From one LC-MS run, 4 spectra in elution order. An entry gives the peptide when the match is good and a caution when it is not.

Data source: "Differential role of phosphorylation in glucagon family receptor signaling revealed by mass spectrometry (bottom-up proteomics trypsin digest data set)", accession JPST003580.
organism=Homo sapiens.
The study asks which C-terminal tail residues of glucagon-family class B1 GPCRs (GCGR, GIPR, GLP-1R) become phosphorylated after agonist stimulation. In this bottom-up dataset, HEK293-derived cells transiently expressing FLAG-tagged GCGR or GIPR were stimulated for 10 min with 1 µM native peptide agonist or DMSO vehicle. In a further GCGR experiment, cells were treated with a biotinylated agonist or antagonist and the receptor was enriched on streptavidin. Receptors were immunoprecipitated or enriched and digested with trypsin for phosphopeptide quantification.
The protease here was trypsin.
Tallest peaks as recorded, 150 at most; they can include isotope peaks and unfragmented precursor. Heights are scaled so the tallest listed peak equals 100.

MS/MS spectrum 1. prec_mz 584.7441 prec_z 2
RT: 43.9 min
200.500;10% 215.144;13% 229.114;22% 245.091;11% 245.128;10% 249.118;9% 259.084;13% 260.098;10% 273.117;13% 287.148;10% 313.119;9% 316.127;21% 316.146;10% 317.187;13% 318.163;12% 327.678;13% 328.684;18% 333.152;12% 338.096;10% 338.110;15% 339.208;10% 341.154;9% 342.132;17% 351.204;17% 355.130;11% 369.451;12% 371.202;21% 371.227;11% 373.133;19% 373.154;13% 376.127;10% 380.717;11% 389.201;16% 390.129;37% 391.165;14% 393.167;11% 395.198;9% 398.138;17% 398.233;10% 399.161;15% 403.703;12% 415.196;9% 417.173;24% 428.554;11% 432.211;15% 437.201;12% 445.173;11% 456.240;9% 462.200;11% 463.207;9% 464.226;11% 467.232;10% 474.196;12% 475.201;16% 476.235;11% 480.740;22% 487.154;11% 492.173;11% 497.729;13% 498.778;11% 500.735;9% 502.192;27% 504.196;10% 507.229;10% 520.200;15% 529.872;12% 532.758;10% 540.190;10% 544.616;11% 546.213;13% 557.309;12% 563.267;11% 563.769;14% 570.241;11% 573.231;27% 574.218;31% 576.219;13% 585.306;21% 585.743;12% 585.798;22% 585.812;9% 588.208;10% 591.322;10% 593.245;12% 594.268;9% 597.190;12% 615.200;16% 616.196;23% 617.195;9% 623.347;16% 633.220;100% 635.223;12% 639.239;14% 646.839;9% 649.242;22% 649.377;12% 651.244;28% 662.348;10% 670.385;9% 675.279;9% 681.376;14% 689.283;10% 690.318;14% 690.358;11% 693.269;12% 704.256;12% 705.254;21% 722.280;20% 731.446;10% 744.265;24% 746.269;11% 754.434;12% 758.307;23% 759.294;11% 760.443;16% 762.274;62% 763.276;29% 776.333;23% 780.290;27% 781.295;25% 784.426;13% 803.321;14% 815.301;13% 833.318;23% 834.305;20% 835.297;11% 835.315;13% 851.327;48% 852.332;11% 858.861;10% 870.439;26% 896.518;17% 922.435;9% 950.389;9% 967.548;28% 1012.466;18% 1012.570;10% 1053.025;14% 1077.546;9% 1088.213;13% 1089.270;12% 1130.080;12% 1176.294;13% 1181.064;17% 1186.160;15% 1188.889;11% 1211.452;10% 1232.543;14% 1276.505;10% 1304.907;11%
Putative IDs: {"EMEENFAVEA": "uncertain"}
Explained peaks:
* 633.220 = b5
* 762.274 = b6-H2O
* 851.327 = b7
* 390.129 = b3
* 763.276 = b6-H2O iso1
* 780.290 = b6
* 781.295 = b6 iso1
* 833.318 = b7-H2O
* 616.196 = b5-NH3
* 834.305 = b7-NH3
* 373.133 = internal EEN
* 389.201 = y4
* 615.200 = b5-H2O
* 520.200 = internal EENF
* 576.219 = precursor-NH3(2+)
* 835.315 = b7-NH3 iso1
* 318.163 = y3
* 852.332 = b7 iso1
* 462.200 = internal ENFA
* 617.195 = b5-NH3 iso1
* 950.389 = b8

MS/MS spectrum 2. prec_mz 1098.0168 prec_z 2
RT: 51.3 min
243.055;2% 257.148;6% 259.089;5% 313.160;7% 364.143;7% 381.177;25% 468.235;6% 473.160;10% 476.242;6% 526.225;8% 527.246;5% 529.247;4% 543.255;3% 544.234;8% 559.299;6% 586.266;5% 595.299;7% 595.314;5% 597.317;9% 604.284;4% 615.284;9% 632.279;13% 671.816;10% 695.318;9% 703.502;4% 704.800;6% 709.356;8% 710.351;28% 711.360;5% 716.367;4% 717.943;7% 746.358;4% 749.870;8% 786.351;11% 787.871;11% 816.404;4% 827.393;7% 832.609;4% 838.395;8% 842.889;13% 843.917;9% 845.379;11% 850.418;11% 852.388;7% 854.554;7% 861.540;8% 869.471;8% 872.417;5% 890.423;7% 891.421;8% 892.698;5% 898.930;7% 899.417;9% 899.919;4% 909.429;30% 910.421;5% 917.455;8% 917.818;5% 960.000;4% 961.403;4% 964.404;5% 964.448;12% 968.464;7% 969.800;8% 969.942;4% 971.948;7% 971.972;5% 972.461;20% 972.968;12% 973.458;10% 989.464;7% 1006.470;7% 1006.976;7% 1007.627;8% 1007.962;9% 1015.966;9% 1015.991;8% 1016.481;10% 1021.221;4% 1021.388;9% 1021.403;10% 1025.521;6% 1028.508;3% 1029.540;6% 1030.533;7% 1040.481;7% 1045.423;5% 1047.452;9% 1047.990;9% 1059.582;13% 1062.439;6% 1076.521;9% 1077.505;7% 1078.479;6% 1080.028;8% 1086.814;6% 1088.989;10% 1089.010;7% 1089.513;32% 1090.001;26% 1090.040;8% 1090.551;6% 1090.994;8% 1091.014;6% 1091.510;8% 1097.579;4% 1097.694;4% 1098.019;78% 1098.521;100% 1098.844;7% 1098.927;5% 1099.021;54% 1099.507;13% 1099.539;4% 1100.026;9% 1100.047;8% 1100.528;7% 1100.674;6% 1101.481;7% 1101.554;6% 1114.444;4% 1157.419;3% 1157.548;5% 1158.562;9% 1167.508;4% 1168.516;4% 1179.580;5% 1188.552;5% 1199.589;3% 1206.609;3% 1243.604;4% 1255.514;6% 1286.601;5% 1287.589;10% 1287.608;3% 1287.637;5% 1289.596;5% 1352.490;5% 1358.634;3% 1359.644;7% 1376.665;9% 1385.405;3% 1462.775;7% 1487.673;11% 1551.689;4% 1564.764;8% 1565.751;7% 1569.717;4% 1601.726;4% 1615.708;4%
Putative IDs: {"LQEEMLQREEAENTLQSF": "secure"}
Precursor error: -1.0 ppm
Stretches of unproven order: L1-M5, L6-Q7, T14-L15, S17-F18
Explained peaks:
* 1098.521 = precursor(2+) iso1
* 1098.019 = precursor(2+)
* 1099.021 = precursor(2+) iso2
* 1089.513 = precursor-NH3(2+)
* 909.429 = y8
* 381.177 = y3
* 842.889 = b14-NH3(2+)
* 899.417 = b15-NH3(2+)
* 891.421 = y8-H2O
* 1564.764 = y13
* 838.395 = y7
* 709.356 = y6
* 898.930 = b15-H2O(2+)
* 1006.470 = b17-H2O(2+)
* 1006.976 = b17-H2O(2+) iso1
* 1089.010 = precursor-H2O(2+)
* 476.242 = y4-H2O
* 595.314 = y5
* 1157.548 = b9
* 872.417 = b7
* 1286.601 = b10
* 971.972 = b16(2+)
* 899.919 = b15-NH3(2+) iso1
* 1167.508 = y10
* 1168.516 = y10 iso1
* 1287.608 = b10 iso1
* 1028.508 = b8
* 543.255 = internal QREE

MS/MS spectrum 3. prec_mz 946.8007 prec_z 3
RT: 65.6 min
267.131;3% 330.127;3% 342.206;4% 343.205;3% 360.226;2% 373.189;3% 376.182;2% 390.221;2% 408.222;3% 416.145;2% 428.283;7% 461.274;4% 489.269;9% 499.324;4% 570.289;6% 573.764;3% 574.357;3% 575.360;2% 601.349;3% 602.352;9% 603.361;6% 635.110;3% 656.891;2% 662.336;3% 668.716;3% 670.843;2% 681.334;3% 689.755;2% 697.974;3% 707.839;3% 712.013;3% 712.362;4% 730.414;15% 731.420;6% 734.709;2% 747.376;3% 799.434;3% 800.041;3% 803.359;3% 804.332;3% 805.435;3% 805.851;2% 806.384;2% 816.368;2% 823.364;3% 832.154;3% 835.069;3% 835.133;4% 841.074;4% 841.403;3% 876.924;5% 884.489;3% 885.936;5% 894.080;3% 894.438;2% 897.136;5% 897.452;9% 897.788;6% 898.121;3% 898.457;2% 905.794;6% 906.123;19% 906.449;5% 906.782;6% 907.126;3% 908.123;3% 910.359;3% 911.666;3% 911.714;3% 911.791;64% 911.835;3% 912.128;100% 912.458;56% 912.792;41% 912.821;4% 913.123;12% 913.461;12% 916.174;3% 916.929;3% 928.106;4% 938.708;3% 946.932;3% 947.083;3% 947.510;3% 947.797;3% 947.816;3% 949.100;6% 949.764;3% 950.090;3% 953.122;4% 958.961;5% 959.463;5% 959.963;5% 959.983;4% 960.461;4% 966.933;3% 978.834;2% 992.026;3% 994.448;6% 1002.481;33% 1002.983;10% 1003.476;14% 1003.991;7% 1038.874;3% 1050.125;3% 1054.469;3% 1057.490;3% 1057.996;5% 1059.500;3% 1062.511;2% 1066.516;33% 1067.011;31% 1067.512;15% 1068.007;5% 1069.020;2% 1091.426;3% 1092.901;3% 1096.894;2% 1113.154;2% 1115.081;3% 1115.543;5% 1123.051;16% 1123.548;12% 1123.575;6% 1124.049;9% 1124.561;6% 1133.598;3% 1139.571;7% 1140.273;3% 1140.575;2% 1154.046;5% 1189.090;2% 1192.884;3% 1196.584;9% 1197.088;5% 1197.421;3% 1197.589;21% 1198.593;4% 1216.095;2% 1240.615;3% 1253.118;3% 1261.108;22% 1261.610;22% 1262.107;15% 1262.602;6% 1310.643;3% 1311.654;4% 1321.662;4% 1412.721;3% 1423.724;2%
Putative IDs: {"IVEFLQSFDEITAMTGD[+57.0215]GVNDAPALK": "outside chance", "IVEFLQSFDEITAM[+57.0215]TGDGVNDAPALK": "outside chance", "IVEFLQSFDEITAMTGDGVND[+57.0215]APALK": "outside chance"}
Explained peaks, taking the likeliest candidate:
* 1002.481 = y19-H2O(2+)
* 1197.589 = y12-NH3
* 730.414 = b6
* 1003.476 = y19-H2O(2+) iso2
* 1002.983 = y19-H2O(2+) iso1
* 1196.584 = y12-H2O
* 602.352 = b5
* 489.269 = b4
* 428.283 = y4
* 731.420 = b6 iso1
* 1198.593 = y12-NH3 iso1
* 1321.662 = b11
* 499.324 = y5
* 342.206 = b3
* 461.274 = a4
* 574.357 = a5
* 884.489 = y9
* 799.434 = b7-H2O
* 1062.511 = b9-NH3
* 575.360 = a5 iso1

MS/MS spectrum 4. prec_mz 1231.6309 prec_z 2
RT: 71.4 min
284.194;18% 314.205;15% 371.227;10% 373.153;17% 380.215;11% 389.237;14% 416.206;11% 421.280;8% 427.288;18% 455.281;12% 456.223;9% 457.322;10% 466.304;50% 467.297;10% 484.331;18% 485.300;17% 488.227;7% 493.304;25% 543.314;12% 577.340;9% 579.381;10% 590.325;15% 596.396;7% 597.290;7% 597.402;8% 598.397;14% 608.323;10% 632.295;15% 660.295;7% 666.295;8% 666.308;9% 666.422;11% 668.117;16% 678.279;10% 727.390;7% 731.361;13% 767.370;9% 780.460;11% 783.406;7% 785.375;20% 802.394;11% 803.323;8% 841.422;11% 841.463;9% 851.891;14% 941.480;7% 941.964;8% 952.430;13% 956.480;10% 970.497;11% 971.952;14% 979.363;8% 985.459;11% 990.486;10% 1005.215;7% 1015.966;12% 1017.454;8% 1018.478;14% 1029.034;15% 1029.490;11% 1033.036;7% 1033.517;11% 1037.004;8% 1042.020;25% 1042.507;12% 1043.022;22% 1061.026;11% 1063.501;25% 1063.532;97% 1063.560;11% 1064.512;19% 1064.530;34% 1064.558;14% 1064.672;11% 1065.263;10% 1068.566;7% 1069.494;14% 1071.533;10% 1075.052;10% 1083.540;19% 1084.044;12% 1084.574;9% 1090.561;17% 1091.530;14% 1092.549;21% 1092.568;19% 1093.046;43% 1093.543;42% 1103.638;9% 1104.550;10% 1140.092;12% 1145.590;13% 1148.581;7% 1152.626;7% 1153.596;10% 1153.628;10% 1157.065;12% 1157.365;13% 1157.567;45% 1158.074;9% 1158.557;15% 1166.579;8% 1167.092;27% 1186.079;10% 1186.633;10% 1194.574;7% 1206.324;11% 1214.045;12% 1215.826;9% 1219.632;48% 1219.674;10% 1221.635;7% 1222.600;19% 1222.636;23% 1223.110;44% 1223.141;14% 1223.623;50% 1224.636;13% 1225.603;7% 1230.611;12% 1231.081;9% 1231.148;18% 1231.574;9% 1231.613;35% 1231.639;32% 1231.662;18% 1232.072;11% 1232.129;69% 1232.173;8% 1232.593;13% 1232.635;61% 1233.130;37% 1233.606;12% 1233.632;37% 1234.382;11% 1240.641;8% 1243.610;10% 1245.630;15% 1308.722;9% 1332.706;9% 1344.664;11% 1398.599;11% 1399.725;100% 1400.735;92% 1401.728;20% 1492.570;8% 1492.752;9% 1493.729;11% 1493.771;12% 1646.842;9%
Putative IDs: {"GIISILDEEC[+57.0215]LRPGEATDLTFL": "secure"}
Precursor error: +2.5 ppm
Stretches of unproven order: G1-I3, D7-E8, P13-T17, F21-L22
Explained peaks:
* 1399.725 = b12
* 1063.532 = y10
* 1400.735 = b12 iso1
* 466.304 = b5-H2O
* 1219.632 = y11
* 1157.567 = b21-NH3(2+)
* 1223.110 = precursor-NH3(2+)
* 1093.046 = b20(2+) iso1
* 1093.543 = b20(2+) iso2
* 1064.530 = y10 iso1
* 1042.020 = b19(2+)
* 493.304 = y4
* 1222.636 = precursor-H2O(2+)
* 1092.549 = b20(2+)
* 1401.728 = b12 iso2
* 1083.540 = b20-H2O(2+)
* 427.288 = internal IISI
* 284.194 = b3
* 314.205 = internal IIS
* 590.325 = y5-H2O
* 1223.141 = precursor-H2O(2+) iso1
* 1084.044 = b20-H2O(2+) iso1
* 1157.065 = b21-H2O(2+)
* 970.497 = b9
* 802.394 = y14-H2O(2+)
* 380.215 = y3
* 1033.517 = b19-NH3(2+)
* 985.459 = b18(2+)
* 1243.610 = b11
* 371.227 = b4
* 579.381 = b6-H2O
* 608.323 = y5
* 841.463 = b8
* 1492.752 = y13
* 1158.074 = b21-NH3(2+) iso1
* 1332.706 = y12
* 597.402 = b6
* 1225.603 = b11-H2O